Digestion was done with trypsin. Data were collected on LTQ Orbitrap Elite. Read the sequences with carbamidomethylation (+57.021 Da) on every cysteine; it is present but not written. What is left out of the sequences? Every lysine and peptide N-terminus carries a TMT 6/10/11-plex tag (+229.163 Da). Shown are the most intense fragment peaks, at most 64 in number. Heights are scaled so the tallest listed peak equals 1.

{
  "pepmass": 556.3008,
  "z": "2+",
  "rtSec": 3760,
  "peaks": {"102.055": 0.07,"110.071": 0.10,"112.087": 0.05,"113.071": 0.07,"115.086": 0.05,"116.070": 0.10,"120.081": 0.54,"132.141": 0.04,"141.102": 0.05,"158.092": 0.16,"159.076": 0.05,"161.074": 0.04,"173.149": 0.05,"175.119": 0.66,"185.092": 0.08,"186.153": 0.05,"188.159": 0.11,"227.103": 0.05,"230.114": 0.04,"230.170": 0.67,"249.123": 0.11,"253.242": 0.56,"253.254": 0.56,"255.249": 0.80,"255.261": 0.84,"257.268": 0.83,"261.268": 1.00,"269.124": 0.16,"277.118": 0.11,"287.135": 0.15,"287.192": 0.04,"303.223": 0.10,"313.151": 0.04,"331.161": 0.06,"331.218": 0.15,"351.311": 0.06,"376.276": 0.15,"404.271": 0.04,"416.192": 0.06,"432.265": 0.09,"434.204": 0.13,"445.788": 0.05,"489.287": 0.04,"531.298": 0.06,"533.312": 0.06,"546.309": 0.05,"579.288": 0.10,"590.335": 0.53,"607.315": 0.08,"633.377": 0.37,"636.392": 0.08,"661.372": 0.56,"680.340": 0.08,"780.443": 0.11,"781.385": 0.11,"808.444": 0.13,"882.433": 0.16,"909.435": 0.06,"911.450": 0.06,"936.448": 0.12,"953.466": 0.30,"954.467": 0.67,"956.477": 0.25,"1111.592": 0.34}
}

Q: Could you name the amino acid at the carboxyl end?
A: It is arginine (R).

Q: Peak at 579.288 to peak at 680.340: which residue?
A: Between the peaks lies a gap of 101.052, matching threonine (T), for which the residue mass is 101.048.

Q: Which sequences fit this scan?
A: TTTGAFER [99%]

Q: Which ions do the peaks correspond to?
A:
mz,ion
175.119,y1
579.288,y5
680.340,y6
781.385,y7
331.218,b1
432.265,b2
533.312,b3
590.335,b4
661.372,b5
808.444,b6
158.092,y1-NH3
287.135,y2-NH3
434.204,y3-NH3
303.223,a1
404.271,a2
633.377,a5
780.443,a6
1111.592,parent
230.114,int(TGA)
331.161,int(TTGA)
102.055,immonium E
112.087,immonium R-NH3
120.081,immonium F
230.170,cleaved tag

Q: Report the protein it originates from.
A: Ribosome-recycling factor, mitochondrial (MGAL_10B024354, A0A8B6HQ59), residues 126 to 133.